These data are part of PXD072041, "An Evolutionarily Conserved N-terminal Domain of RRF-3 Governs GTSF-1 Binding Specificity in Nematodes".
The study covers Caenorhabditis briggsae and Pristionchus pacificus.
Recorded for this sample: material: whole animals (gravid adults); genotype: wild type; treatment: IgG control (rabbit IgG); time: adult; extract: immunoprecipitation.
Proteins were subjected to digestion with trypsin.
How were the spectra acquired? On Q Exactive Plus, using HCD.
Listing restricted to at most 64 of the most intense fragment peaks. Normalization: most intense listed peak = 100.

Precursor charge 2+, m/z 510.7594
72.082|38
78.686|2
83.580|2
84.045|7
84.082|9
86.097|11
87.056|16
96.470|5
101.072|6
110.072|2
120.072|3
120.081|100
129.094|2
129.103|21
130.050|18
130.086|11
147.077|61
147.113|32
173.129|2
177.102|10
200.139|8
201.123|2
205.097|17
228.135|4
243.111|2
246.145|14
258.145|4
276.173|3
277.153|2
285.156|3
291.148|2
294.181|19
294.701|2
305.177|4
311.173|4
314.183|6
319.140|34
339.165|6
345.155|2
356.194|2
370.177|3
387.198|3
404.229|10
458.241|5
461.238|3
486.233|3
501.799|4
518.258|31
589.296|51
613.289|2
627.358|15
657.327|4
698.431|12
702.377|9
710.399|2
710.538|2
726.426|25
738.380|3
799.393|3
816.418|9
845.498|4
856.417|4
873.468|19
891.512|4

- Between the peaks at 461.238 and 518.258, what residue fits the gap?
  With a residue mass of 57.021, glycine (G) matches the gap of 57.020.

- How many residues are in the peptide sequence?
  It has 10 residues.

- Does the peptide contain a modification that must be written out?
  No modifications to list.

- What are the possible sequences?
  1. FGNLAGGQEK	almost certain, 99%

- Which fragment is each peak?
    84.045 imm. E-H2O
  84.082 imm. K-NH3
  86.097 imm. L/I
  87.056 imm. N
  101.072 imm. Q
  120.081 imm. F
  129.103 y1-H2O
  130.086 y1-NH3
  147.113 y1
  177.102 a2
  200.139 NL-CO internal
  205.097 b2
  228.135 NL internal
  243.111 GGQ internal
  258.145 y2-H2O
  285.156 GNL internal
  291.148 a3
  319.140 b3
  356.194 GNLA internal
  461.238 y4
  486.233 b5-NH3
  518.258 y5
  589.296 y6
  702.377 y7
  799.393 y8-NH3
  816.418 y8
  856.417 y9-NH3